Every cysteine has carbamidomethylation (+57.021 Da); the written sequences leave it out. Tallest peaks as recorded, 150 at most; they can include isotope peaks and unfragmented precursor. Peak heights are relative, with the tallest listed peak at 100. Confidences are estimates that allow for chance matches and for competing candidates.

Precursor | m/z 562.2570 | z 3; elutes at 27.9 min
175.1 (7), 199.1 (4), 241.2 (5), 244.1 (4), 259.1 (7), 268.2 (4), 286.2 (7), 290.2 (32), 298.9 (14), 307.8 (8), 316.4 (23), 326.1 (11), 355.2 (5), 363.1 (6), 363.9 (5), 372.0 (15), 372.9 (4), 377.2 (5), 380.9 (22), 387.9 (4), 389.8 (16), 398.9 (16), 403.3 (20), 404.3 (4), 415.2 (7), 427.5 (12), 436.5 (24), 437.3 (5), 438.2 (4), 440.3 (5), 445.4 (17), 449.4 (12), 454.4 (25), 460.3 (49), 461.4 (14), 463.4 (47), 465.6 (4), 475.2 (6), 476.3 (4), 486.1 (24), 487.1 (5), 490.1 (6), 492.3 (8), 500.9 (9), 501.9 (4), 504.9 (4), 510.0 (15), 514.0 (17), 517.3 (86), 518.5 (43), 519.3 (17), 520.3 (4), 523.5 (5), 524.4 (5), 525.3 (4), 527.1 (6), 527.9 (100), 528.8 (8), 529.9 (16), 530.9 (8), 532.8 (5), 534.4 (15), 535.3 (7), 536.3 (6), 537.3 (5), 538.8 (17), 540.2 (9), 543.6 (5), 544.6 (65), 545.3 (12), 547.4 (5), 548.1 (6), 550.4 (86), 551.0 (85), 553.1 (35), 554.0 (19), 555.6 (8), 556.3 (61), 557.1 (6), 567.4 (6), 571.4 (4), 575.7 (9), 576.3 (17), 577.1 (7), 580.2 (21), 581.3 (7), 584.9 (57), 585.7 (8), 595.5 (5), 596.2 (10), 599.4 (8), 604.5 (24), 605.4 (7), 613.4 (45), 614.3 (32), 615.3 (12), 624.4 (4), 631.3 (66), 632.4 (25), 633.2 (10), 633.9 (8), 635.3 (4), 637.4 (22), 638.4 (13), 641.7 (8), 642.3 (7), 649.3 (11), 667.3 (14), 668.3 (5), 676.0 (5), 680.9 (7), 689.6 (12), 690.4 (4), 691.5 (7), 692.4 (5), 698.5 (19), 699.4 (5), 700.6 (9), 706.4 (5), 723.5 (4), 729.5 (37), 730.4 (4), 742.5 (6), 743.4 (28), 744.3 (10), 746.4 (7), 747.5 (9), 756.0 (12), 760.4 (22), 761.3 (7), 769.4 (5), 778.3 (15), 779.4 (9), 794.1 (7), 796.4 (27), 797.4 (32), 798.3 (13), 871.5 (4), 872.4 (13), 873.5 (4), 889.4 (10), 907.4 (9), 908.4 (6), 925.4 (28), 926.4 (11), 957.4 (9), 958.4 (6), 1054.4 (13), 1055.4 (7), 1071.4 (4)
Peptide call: ERFFSEEENGGIDR, 99%
PTMs: none; Molecular formula: C71H105N21O27; Calculated monoisotopic mass: 1683.7489 Da; Explained intensity: 46%; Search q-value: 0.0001; Precursor neutral mass: 1683.749 Da; Order taken from the database: E1-R2
Identified fragments: [(175.1, "y1+"), (286.2, "b2+"), (290.2, "y2+"), (316.4, "y6++"), (380.9, "y7++"), (398.9, "b6++"), (403.3, "y3+"), (404.3, "y3+ isotope"), (415.2, "b3-H2O+"), (445.4, "y8++"), (460.3, "y4+"), (461.4, "y4+ isotope"), (463.4, "b7++"), (510.0, "y9++"), (517.3, "y5+"), (527.9, "b8++"), (553.1, "y10++"), (556.3, "precursor-H2O+++"), (580.2, "b4+"), (581.3, "b4+ isotope"), (584.9, "b9++"), (613.4, "b10++"), (631.3, "y6+"), (632.4, "y6+ isotope"), (641.7, "b11++"), (649.3, "b5-H2O+"), (667.3, "b5+"), (668.3, "b5+ isotope"), (698.5, "b12++"), (700.6, "y12++"), (743.4, "y7-NH3+"), (744.3, "y7-NH3+ isotope"), (756.0, "b13++"), (760.4, "y7+"), (761.3, "y7+ isotope"), (778.3, "y13++ or b6-H2O+"), (796.4, "b6+"), (889.4, "y8+"), (907.4, "b7-H2O+"), (925.4, "b7+"), (926.4, "b7+ isotope"), (1054.4, "b8+"), (1055.4, "b8+ isotope")]

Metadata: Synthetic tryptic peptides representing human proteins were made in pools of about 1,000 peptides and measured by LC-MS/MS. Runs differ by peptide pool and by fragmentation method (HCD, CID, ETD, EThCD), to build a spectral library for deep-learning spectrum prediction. These are CID spectra acquired on Orbitrap Fusion ETD. Fragment tolerance: 0.5 m/z. Sample: chemically synthesised peptides.